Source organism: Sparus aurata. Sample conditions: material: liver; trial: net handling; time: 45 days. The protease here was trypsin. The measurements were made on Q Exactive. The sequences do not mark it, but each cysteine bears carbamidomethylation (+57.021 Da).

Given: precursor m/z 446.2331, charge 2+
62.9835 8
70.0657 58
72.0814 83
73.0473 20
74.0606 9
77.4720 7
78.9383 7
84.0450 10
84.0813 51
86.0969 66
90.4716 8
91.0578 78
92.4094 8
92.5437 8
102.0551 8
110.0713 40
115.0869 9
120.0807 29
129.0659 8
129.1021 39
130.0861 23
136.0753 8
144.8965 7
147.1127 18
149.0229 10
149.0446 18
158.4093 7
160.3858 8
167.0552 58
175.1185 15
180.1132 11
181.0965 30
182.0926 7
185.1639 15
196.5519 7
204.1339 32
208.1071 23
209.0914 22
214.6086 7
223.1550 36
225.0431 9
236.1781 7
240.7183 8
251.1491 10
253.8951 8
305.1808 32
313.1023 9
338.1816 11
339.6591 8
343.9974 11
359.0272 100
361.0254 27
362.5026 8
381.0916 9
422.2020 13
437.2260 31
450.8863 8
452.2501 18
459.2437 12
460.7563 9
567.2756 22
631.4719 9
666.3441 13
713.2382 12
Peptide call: QPVDFTGK (0.99)
Elemental formula: C40H62N10O13 | Calculated monoisotopic mass: 890.4498 Da | Mass error: +2.1 ppm | Explained intensity: 40% | Bond coverage: 6 of 7 | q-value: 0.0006 | Measured neutral mass: 890.452 Da | Residues the ladder does not order: Q1-P2
Peak annotations:
62.9835 8 n/a
70.0657 58 P immonium
72.0814 83 V immonium
73.0473 20 n/a
74.0606 9 T immonium
77.4720 7 n/a
78.9383 7 n/a
84.0450 10 Q-17 immonium
84.0813 51 K-17 immonium
86.0969 66 n/a
90.4716 8 n/a
91.0578 78 n/a
92.4094 8 n/a
92.5437 8 n/a
102.0551 8 n/a
110.0713 40 n/a
115.0869 9 n/a
120.0807 29 F immonium
129.0659 8 n/a
129.1021 39 y1-18
130.0861 23 y1-17
136.0753 8 n/a
144.8965 7 n/a
147.1127 18 y1
149.0229 10 n/a
149.0446 18 n/a
158.4093 7 n/a
160.3858 8 n/a
167.0552 58 n/a
175.1185 15 n/a
180.1132 11 n/a
181.0965 30 n/a
182.0926 7 n/a
185.1639 15 n/a
196.5519 7 n/a
204.1339 32 y2
208.1071 23 b2-18
209.0914 22 b2-17
214.6086 7 n/a
223.1550 36 n/a
225.0431 9 n/a
236.1781 7 n/a
240.7183 8 n/a
251.1491 10 n/a
253.8951 8 n/a
305.1808 32 y3
313.1023 9 n/a
338.1816 11 n/a
339.6591 8 n/a
343.9974 11 n/a
359.0272 100 n/a
361.0254 27 n/a
362.5026 8 n/a
381.0916 9 n/a
422.2020 13 b4-18
437.2260 31 parent-18^2
450.8863 8 n/a
452.2501 18 y4
459.2437 12 n/a
460.7563 9 n/a
567.2756 22 y5
631.4719 9 n/a
666.3441 13 y6
713.2382 12 n/a